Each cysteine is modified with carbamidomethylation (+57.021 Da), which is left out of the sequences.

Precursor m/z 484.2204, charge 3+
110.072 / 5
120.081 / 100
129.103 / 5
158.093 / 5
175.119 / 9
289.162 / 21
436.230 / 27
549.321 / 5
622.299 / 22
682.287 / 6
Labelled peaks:
mz,ion
110.072,imm. H
120.081,imm. F
158.093,y1-NH3
175.119,y1
289.162,y3
436.230,y4
622.299,y6
First choice: DQHGPFFGEFGGR 0.90
Elemental formula: C66H87N19O19
Theoretical neutral mass: 1449.6426 Da
Precursor error: -2.2 ppm
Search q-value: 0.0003

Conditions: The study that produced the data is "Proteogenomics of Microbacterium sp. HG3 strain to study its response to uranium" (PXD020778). Species sampled: Microbacterium sp. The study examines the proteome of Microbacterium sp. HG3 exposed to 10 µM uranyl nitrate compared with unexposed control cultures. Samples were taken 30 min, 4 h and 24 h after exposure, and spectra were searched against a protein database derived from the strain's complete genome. Sample details: strain: HG3. Proteins were cut into peptides with trypsin. The instrument in this experiment was Q Exactive HF.